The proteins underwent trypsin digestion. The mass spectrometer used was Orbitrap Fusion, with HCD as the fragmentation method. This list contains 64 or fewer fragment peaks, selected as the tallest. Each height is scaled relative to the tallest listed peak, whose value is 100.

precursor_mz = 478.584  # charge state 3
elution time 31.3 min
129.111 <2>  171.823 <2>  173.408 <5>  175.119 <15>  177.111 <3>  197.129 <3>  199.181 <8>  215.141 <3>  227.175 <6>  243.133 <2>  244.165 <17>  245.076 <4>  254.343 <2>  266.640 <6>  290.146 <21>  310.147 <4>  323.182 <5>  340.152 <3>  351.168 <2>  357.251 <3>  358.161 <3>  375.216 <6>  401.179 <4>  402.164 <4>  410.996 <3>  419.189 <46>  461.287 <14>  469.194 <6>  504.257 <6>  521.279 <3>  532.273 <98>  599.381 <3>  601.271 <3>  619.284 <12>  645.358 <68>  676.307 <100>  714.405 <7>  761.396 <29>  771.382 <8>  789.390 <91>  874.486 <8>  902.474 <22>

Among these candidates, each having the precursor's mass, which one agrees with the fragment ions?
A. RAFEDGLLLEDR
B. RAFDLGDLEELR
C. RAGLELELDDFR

Answer: A (RAFEDGLLLEDR). The counts of b and y ions that match are 14 for A, 2 for B and 1 for C.

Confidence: 99%
Fragment assignments: {"y1 +R": 175.119, "y2 +D": 290.146, "y3 +E": 419.189, "y4 +L": 532.273, "y4^2": 266.640, "y5 +L": 645.358, "y5^2": 323.182, "b3 +RAF": 375.216, "b4 +E": 504.257, "b5 +D": 619.284, "b5^2": 310.147, "b6 +G": 676.307, "b7 +L": 789.390, "b8 +L": 902.474, "y3-18": 401.179, "y3-17": 402.164, "b5-18": 601.271, "b7-18": 771.382, "a1": 129.111, "a7": 761.396, "internal LL-28": 199.181, "internal LE-28": 215.141, "internal LL": 227.175, "internal LE": 243.133, "internal ED": 245.076, "internal LED-18": 340.152, "internal LED": 358.161}